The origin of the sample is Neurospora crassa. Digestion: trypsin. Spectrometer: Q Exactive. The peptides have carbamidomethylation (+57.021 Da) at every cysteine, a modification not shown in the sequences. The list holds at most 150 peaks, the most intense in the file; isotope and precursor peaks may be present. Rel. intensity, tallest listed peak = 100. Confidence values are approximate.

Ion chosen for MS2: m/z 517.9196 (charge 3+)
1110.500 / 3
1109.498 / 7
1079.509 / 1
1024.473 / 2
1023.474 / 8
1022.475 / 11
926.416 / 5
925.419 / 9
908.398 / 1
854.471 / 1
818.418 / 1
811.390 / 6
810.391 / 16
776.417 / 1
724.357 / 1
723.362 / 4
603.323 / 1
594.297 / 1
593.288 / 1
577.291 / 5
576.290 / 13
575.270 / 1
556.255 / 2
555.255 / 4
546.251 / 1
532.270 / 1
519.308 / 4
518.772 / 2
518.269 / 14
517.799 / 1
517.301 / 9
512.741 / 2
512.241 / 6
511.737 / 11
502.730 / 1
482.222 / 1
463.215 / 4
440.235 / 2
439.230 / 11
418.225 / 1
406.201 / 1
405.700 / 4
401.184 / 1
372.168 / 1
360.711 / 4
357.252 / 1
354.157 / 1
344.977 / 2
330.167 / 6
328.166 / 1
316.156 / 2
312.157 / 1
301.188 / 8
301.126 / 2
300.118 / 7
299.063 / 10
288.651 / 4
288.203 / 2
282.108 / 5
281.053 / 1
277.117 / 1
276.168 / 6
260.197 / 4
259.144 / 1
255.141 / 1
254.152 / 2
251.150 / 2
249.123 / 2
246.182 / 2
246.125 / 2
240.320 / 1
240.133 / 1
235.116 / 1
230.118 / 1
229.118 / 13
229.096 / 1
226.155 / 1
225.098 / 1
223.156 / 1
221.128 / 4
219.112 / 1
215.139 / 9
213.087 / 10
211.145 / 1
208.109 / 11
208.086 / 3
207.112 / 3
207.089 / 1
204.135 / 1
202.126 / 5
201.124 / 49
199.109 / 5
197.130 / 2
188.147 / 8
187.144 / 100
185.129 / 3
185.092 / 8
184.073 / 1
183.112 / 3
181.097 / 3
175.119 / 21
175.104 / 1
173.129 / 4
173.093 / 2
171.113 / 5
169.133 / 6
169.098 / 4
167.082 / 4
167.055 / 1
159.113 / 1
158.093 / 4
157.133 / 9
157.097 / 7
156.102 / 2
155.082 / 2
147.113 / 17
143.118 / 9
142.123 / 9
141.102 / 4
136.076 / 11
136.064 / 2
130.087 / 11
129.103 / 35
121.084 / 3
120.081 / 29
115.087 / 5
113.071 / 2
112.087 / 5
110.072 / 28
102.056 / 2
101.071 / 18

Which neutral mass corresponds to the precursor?
The calculation (m/z − 1.00728) × 3 returns 1550.737 Da.

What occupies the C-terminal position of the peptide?
R (arginine).

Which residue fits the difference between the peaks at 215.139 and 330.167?
The spacing of 115.028 matches aspartate (D), whose residue mass is 115.027.

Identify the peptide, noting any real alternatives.
TIDISPDSFHYTR
Est. probability: 0.99

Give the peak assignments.
110.072 imm(H), 112.087 imm(R-NH3), 120.081 imm(F), 121.084 imm(F) isotope, 136.076 imm(Y), 157.097 internal SP-CO, 158.093 y1-NH3, 167.082 internal SP-H2O, 173.129 internal IS-CO, 175.119 y1, 183.112 internal IS-H2O, 185.092 internal SP, 187.144 a2, 188.147 a2 isotope, 197.130 b2-H2O, 201.124 internal IS, 202.126 internal IS isotope, 213.087 internal PD, 215.139 b2, 229.118 internal ID, 259.144 y2-NH3, 276.168 y2, 282.108 internal SPD-H2O, 288.651 y4^2+, 300.118 internal SPD, 312.157 b3-H2O, 330.167 b3, 354.157 internal SFH-H2O, 372.168 internal SFH, 405.700 y6^2+, 406.201 y6^2+ isotope, 439.230 y3, 440.235 y3 isotope, 463.215 y7^2+, 502.730 y8-H2O^2+, 511.737 y8^2+, 512.241 y8^2+ isotope, 512.741 y8^2+ 2nd isotope, 546.251 y9-H2O^2+, 555.255 y9^2+, 576.290 y4, 577.291 y4 isotope, 723.362 y5, 810.391 y6, 811.390 y6 isotope, 908.398 y7-NH3, 925.419 y7, 926.416 y7 isotope, 1022.475 y8, 1023.474 y8 isotope, 1024.473 y8 2nd isotope, 1109.498 y9, 1110.500 y9 isotope

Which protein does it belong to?
Aldehyde dehydrogenase (NCU03415, Q1K5E9), residues 141 to 153.

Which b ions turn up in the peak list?
b2 and b3.